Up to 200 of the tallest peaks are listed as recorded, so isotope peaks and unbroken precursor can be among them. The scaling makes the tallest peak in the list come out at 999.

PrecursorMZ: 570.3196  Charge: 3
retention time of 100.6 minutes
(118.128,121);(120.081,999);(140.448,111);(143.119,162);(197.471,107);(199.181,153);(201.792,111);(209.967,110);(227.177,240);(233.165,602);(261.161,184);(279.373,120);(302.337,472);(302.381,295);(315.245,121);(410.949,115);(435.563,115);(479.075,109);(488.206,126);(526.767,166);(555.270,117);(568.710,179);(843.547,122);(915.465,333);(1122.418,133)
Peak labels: 120.081 = imm F; 199.181 = internal LL-CO; 227.177 = internal LL; 233.165 = a2; 261.161 = b2; 526.767 = y8(2+); 555.270 = y9(2+); 915.465 = y7
Interpretation: FLLLLGHYYLNQSK - 0.90
Formula: C83H125N19O20; Calculated monoisotopic mass: 1707.9348 Da; Error: +1.3 ppm; Matched intensity: 52%; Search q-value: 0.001; Protein's organism: Saccharomyces cerevisiae; Neutral mass: 1707.937 Da; Residues the ladder does not order: F1-L2, Y8-K14

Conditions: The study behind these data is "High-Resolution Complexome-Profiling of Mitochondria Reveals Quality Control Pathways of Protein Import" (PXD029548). Biological source: Saccharomyces cerevisiae. Sample details: material: isolated mitochondria; extract: digitonin-solubilised protein complexes, blue native gel slice; fraction: gel slice 113. Enzyme used for proteolysis: trypsin. Which instrument? Orbitrap Exploris 480.